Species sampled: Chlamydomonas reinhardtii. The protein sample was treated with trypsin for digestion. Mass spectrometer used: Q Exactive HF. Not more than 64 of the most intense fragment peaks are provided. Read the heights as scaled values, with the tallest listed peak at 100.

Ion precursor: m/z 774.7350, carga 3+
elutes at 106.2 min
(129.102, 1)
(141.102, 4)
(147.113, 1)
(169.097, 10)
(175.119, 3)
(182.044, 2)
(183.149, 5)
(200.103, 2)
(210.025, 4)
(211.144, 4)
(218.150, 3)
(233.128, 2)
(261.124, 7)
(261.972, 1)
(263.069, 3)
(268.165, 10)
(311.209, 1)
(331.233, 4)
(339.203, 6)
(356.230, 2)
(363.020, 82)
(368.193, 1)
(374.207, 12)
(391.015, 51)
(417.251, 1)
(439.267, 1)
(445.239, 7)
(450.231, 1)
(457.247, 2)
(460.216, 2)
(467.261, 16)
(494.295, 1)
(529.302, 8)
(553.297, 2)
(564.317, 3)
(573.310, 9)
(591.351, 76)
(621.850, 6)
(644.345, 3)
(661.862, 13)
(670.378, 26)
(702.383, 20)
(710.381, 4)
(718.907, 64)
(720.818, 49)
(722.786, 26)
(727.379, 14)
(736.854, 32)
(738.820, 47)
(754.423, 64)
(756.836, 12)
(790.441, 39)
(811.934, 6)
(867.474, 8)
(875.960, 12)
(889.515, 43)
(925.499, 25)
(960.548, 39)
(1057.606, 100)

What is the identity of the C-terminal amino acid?
R = arginine.

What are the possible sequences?
* DM[Oxidation]PIVQDAPPPGGFPTIRIER (confidence 0.99)

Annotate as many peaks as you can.
175.119  y1
263.069  b2
457.247  M[Oxidation]PIV internal
553.297  PIVQD internal
564.317  y10-H2O++
621.850  y11++
661.862  y12-NH3++
670.378  y12++
718.907  y13++
754.423  y14++
811.934  y15++
875.960  y16++
925.499  y17++

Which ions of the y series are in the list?
y1, y11, y12, y13, y14, y15, y16 and y17.

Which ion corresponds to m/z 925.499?
m/z 925.499 is assigned as y17++, that is, the last 17 residues (VQDAPPPGGFPTIRIER), charge 2+.